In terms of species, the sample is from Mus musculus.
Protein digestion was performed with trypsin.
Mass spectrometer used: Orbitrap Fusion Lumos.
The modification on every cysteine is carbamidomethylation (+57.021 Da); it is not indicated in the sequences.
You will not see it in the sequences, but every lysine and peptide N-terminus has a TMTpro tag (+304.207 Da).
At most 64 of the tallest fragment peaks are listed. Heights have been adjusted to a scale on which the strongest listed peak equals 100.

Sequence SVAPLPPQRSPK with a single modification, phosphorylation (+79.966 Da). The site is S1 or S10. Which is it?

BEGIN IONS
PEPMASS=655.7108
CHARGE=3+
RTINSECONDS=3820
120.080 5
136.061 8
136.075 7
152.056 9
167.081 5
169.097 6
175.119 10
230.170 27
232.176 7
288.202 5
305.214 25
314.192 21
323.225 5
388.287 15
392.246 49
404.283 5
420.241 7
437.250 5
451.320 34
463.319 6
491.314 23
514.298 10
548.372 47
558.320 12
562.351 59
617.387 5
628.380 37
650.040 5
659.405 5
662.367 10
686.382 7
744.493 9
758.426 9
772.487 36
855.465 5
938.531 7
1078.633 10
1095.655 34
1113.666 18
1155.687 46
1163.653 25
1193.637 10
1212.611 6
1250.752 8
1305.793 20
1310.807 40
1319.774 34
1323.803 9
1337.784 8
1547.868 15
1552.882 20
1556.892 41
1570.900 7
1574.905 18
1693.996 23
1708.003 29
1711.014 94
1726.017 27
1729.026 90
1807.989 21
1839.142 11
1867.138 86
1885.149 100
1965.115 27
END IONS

With the modification on S10 there is a fit to b1+ at 392.246, b3+ at 562.351 and b5+ at 772.487; with it on S1 there is not. The modification is located at S10, i.e. SVAPLPPQRS[Phospho]PK.

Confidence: 99%
What each peak is:
| m/z | ion |
|---|---|
| 451.320 | y1+ |
| 548.372 | y2+ |
| 1193.637 | y7+ |
| 392.246 | b1+ |
| 491.314 | b2+ |
| 562.351 | b3+ |
| 659.405 | b4+ |
| 772.487 | b5+ |
| 1250.752 | b9+ |
| 617.387 | y3-H3PO4+ |
| 1095.655 | y7-H3PO4+ |
| 1305.793 | y9-H3PO4+ |
| 1319.774 | b10-H3PO4+ |
| 463.319 | a2+ |
| 744.493 | a5+ |
| 650.040 | prec-NH3+++ |
| 1965.115 | prec+ |
| 305.214 | cleaved tag |